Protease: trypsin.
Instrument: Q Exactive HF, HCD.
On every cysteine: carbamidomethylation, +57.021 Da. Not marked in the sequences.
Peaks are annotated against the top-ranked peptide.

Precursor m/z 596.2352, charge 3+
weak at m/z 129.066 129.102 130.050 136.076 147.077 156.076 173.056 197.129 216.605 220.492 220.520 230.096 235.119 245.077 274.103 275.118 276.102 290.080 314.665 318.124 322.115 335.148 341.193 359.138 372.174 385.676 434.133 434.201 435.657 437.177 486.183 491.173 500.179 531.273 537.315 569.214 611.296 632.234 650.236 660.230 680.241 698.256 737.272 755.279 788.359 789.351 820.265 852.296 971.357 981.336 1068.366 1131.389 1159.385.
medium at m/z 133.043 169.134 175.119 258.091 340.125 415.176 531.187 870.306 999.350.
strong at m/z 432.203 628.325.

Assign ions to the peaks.
175.119 y1, 335.148 y2, 432.203 y3, 216.605 y3(2+), 531.273 y4, 628.325 y5, 314.665 y5(2+), 788.359 y6, 340.125 b3, 437.177 b4, 698.256 b6, 755.279 b7, 870.306 b8, 435.657 b8(2+), 999.350 b9, 500.179 b9(2+), 1159.385 b10, 318.124 y2-NH3, 415.176 y3-NH3, 611.296 y5-NH3, 322.115 b3-H2O, 680.241 b6-H2O, 737.272 b7-H2O, 852.296 b8-H2O, 981.336 b9-H2O, 491.173 b9-H2O(2+), 971.357 a9, 1131.389 a10, 169.134 internal-PV-CO, 173.056 internal-GD, 197.129 internal-PV, 230.096 internal-PC-CO, 235.119 internal-HP, 245.077 internal-DE, 258.091 internal-PC, 274.103 internal-TGD, 290.080 internal-EC, 359.138 internal-PCT, 434.133 internal-CTGD, 531.187 internal-PCTGD, 660.230 internal-PCTGDE, 133.043 imm. C(cam)

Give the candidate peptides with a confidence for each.
1) SDHPCTGDECPVPCR, probability 99%

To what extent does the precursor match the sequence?
The deviation from the calculated m/z of 596.2362 is -1.7 ppm.

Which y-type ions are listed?
y1, y2, y3, y4, y5 and y6.

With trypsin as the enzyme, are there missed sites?
None were missed.